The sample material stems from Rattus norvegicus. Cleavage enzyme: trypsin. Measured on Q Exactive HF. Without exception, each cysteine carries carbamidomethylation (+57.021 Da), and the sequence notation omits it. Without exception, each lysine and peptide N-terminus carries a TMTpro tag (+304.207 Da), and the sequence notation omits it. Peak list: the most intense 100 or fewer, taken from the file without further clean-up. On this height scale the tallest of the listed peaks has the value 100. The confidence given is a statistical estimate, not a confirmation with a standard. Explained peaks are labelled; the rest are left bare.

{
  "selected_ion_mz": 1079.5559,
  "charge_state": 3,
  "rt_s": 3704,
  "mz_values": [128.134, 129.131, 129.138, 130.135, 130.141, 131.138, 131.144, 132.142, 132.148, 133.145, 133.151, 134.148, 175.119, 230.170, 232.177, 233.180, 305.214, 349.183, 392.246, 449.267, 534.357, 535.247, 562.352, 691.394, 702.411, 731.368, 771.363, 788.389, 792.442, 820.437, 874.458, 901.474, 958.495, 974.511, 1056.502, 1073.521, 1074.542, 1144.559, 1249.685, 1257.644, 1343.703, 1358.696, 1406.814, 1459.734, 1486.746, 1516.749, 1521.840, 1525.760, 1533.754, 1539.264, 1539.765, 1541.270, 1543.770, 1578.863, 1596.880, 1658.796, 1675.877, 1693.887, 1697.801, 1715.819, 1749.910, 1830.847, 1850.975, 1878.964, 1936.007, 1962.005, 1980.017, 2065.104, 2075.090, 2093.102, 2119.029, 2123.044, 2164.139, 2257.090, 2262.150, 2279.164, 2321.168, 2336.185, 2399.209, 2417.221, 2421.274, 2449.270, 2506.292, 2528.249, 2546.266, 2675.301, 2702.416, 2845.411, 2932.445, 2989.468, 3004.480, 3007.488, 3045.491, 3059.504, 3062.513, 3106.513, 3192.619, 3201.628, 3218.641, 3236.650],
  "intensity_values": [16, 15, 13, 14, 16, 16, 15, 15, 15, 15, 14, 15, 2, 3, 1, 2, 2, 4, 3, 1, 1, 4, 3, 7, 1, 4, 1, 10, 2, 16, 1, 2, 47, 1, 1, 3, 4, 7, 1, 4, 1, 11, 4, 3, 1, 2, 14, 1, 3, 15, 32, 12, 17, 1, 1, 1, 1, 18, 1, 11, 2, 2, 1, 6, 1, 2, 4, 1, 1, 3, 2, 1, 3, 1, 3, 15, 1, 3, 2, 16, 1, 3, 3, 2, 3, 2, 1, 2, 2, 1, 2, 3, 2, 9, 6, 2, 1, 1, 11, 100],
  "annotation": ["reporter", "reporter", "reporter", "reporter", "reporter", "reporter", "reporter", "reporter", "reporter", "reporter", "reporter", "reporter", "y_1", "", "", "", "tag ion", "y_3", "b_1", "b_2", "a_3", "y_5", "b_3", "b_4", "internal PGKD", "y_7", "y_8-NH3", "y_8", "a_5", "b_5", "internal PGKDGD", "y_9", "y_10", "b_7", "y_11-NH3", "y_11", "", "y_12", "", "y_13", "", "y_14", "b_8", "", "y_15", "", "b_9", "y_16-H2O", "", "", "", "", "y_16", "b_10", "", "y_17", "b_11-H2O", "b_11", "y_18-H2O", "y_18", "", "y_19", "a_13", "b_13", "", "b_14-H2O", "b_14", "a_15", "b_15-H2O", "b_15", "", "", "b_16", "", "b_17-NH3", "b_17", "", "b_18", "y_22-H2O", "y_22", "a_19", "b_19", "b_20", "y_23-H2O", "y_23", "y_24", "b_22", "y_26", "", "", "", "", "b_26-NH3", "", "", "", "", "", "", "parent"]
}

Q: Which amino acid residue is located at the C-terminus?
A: Arginine [R].

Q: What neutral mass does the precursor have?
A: Neutral mass: 3235.646 Da; formula: (m/z − 1.00728) × 3.

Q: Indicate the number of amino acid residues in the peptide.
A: Number of residues: 27.

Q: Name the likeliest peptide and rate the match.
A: SGLEEPGKDGDGQTLAN(deam)GLGPVGESSR, secure

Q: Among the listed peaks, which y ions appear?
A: y1, y3, y5, y7, y8, y9, y10, y11, y12, y13, y14, y15, y16, y17, y18, y19, y22, y23, y24 and y26.

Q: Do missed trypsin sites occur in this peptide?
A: Yes: after K8 (1 in all).

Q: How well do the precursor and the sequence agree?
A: Theoretical m/z 1079.5557; mass error +0.2 ppm.